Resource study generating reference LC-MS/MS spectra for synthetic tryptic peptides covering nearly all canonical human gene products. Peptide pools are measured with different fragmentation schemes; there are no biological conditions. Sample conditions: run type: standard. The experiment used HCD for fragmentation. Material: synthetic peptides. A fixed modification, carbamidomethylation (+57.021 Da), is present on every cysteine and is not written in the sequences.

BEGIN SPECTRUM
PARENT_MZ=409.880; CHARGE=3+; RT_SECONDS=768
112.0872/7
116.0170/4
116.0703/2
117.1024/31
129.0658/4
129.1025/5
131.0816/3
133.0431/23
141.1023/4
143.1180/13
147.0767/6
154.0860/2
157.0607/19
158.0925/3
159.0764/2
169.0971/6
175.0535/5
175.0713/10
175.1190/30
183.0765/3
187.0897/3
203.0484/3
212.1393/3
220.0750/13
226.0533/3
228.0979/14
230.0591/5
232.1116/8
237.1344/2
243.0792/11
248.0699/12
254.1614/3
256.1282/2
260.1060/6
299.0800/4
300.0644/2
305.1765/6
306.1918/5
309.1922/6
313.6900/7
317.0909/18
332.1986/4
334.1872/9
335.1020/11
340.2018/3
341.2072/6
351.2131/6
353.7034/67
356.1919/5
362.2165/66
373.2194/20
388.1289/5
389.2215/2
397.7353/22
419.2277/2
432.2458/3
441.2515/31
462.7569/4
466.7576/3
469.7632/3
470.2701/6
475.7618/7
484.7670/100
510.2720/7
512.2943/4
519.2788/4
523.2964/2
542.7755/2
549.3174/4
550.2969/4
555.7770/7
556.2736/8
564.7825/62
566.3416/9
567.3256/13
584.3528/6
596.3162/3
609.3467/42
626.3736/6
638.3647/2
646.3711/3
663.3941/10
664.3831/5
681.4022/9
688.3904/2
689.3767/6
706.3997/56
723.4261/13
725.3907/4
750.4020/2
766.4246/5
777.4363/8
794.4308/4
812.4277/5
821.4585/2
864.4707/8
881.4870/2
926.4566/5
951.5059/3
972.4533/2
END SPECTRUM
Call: VCSSAPPRPTR - 99%
Elemental formula: C50H86N18O16S; Intensity explained: 73%; Cleavages seen: 8 of 10; Observed mass: 1226.618 Da
Identified fragments: y1 (175.1190), y3 (373.2194), y5 (626.3736), y5(2+) (313.6900), y6 (723.4261), y6(2+) (362.2165), y7(2+) (397.7353), y8 (881.4870), y8(2+) (441.2515), y9(2+) (484.7670), y10(2+) (564.7825), b2 (260.1060), y1-NH3 (158.0925), y3-NH3 (356.1919), y4-NH3 (512.2943), y5-NH3 (609.3467), y5-NH3(2+) (305.1765), y6-NH3 (706.3997), y6-NH3(2+) (353.7034), y7-NH3 (777.4363), y7-NH3(2+) (389.2215), y8-NH3 (864.4707), y8-H2O(2+) (432.2458), y9-NH3 (951.5059), y9-H2O(2+) (475.7618), y10-H2O(2+) (555.7770), y10-NH3(2+) (556.2736), a2 (232.1116), SA-CO internal (131.0816), AP-CO internal (141.1023), SS-CO internal (147.0767), SS-H2O internal (157.0607), SA internal (159.0764), AP internal (169.0971), SS internal (175.0713), CS-CO internal (220.0750), CS-H2O internal (230.0591), CS internal (248.0699), PR internal (254.1614), SAP internal (256.1282), CSS-H2O internal (317.0909), CSS internal (335.1020), PPR internal (351.2131), PPRPT internal (549.3174), immonium R-NH3 (112.0872), immonium C(cam) (133.0431)